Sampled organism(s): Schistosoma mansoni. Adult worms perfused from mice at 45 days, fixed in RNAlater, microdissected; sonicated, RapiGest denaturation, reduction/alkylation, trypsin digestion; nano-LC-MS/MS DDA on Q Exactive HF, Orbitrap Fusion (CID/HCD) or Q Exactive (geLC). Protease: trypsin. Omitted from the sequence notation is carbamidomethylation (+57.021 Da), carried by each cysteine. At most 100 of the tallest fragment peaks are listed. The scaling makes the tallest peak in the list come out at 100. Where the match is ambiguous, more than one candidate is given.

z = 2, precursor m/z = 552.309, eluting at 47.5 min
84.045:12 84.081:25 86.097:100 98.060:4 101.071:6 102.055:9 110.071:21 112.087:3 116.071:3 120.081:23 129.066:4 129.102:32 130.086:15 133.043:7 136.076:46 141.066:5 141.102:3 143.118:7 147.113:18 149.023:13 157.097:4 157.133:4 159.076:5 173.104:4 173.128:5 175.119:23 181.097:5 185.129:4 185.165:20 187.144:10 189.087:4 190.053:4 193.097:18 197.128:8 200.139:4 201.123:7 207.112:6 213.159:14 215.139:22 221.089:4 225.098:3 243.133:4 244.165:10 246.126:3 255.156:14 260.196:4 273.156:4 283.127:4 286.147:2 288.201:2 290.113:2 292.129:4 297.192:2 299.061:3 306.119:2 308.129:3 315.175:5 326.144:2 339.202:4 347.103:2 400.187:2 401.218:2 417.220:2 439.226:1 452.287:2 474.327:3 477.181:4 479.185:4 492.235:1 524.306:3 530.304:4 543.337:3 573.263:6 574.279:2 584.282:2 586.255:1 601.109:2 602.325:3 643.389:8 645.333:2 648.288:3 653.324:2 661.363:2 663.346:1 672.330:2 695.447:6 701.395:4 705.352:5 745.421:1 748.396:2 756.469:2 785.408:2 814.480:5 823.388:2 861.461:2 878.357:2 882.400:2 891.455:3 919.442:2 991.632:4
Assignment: ELLSHTYIK
Confidence: confident
Modifications: none
Molecular formula: C51H82N12O15
Share of listed intensity explained: 44%
Bonds covered: 6 of 8
Protein: non-specific serine/threonine protein kinase (G4LW63)
Position in protein: 298-306
Species: Schistosoma mansoni
Order taken from the database: E1-L2, T6-Y7
Fragment matches: immonium E-H2O = 84.045 | immonium K-NH3 = 84.081 | immonium L/I = 86.097 | a1 = 102.055 | immonium H = 110.071 | y1-H2O = 129.102 | y1-NH3 = 130.086 | immonium Y = 136.076 | y1 = 147.113 | a2 = 215.139 | b2 = 243.133 | y2 = 260.196 | internal-SHT = 326.144 | internal-LSHT = 439.226 | y4 = 524.306 | y5 = 661.363 | b6-H2O = 663.346 | y6 = 748.396
Likely co-fragmented peptide: GECILINQR [z=2] - y1 = 175.119 | b3 = 347.103 | y3 = 417.220 | y4 = 530.304 | y5 = 643.389 | y6 = 756.469